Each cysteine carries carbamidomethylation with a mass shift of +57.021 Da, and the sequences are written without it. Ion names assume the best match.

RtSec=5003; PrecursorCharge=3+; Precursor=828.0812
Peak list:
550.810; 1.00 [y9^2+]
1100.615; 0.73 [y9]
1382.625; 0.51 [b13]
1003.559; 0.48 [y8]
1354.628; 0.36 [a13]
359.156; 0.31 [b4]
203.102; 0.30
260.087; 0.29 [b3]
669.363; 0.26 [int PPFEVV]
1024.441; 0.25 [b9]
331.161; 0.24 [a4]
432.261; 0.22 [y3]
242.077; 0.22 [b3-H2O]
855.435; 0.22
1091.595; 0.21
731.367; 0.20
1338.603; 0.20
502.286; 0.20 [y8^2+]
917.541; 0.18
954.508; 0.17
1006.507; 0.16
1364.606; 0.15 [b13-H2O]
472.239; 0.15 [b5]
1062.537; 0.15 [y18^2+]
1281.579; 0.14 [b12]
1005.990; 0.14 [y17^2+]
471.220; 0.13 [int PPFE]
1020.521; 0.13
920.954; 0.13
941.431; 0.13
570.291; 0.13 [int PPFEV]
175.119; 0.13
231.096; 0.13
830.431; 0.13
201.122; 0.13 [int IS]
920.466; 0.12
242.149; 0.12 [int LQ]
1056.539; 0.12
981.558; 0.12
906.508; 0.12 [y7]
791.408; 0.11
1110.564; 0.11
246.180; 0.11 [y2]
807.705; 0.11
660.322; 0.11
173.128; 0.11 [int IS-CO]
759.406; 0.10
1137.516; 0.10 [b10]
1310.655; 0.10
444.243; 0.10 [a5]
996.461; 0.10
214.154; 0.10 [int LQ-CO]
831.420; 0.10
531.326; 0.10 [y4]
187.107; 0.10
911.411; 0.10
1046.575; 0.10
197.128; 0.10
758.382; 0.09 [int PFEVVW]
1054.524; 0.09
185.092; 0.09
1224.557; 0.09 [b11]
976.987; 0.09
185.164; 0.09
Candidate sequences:
* GSDVILQCEISGTPPFEVVWVK, carrying a sodium ion in place of a proton (+21.982 Da) at an undetermined site [fairly high]
Protein match: Titin (Ttn, A2ASS6); Residues: 7360-7381

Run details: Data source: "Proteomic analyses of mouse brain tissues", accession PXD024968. Species: Mus musculus. The digestion used trypsin. Data were collected with HCD fragmentation on Q Exactive HF.